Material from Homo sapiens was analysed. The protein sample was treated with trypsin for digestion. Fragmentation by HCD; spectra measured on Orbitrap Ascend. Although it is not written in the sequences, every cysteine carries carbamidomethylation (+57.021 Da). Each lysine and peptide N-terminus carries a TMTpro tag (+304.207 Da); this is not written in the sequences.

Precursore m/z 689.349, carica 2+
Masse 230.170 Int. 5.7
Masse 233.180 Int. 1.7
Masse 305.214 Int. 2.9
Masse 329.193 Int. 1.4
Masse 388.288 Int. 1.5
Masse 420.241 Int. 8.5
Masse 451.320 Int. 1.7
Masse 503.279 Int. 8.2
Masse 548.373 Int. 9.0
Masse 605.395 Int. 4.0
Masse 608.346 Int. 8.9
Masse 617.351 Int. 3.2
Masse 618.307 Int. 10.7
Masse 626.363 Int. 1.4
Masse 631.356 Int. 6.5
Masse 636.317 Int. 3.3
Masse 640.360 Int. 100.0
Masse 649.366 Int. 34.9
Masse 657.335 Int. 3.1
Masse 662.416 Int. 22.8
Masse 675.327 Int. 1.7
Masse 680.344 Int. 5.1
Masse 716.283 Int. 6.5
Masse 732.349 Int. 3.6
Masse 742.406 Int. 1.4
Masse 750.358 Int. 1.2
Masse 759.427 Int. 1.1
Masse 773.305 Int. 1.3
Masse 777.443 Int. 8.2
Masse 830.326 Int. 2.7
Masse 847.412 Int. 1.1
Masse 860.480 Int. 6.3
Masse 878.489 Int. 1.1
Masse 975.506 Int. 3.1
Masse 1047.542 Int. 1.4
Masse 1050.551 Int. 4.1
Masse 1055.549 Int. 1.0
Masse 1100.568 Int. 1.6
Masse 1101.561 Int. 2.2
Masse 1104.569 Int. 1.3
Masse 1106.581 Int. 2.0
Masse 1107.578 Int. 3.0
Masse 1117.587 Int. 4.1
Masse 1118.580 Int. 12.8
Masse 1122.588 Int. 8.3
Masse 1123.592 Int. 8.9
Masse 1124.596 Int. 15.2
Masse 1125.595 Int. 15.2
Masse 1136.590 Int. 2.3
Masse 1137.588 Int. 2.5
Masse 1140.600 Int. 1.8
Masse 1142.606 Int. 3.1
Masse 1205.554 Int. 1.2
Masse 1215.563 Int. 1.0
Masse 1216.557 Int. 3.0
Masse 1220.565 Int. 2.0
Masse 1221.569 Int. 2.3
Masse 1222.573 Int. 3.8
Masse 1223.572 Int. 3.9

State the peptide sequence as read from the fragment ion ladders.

Precursor m/z 689.349, charge 2+, neutral mass 1376.683 Da.

The y ions, taken from the C-terminus, build up from water plus a proton (19.018):
y1 451.320: +432.302 = K(+304.21)
y2 548.373: +97.053 = P
y3 605.395: +57.022 = G
y4 662.416: +57.021 = G
y5 777.443: +115.027 = D
Interval from the last y ion to the full peptide (MH+): 600.25 = an unresolved gap

b fragments, read from the N-terminus, starting with one proton (1.007):
b1 420.241: +419.234 = D with the terminal +304.21
b? 716.283: +296.042 = an unresolved gap
b? 773.305: +57.022 = G
b? 830.326: +57.021 = G
From the end of the b ladder to the whole peptide (MH+, less water): 529.35 = maybe K(+304.21) + P; order not shown

From b 420.241, y 777.443 and the neutral mass: 181.01 = T(+79.97)

The assignment is DT[Phospho]DGGPK, and calculation gives its mass as 1376.683 Da.

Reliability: 0.99
Fragment ions: 305.214 intact tag | 420.241 b(1) | 451.320 y(1) | 503.279 b(2)-98 | 548.373 y(2) | 605.395 y(3) | 618.307 b(3)-98 | 640.360 precursor-98^2 | 662.416 y(4) | 675.327 b(4)-98 | 680.344 precursor-18^2 | 716.283 b(3) | 732.349 b(5)-98 | 759.427 y(5)-18 | 773.305 b(4) | 777.443 y(5) | 830.326 b(5) | 860.480 y(6)-98